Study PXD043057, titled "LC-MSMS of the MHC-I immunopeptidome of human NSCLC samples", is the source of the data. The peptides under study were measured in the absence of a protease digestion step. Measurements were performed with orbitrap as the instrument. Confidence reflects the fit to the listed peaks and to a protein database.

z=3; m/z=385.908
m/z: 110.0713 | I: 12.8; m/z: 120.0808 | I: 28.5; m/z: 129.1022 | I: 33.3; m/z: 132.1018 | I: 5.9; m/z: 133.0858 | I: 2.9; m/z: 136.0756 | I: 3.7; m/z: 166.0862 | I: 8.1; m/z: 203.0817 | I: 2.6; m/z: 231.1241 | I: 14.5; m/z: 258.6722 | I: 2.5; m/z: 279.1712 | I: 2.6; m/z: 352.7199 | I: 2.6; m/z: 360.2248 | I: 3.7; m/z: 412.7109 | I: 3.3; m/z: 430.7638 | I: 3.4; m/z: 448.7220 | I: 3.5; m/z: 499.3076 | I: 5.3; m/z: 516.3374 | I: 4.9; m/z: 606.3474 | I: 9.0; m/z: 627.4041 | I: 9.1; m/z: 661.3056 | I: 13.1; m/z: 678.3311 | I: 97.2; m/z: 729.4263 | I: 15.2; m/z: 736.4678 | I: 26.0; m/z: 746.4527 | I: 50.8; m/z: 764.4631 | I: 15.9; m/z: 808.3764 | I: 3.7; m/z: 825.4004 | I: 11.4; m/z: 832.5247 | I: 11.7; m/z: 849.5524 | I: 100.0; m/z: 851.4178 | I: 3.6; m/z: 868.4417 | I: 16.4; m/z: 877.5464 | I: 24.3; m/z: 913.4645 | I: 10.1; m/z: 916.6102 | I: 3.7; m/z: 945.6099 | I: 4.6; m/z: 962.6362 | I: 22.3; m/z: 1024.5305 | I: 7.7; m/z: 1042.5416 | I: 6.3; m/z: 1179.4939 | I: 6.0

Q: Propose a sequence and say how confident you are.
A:
* RRSVKHILF | 0.99

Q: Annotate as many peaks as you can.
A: 166.0862 -> y1, 279.1712 -> y2, 499.3076 -> b4, 627.4041 -> b5, 764.4631 -> b6, 877.5464 -> b7, 746.4527 -> b6-H2O, 430.7638 -> b7-NH3 2+, 736.4678 -> a6, 849.5524 -> a7, 110.0713 -> immonium H, 120.0808 -> immonium F

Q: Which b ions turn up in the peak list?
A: b4, b5, b6 and b7.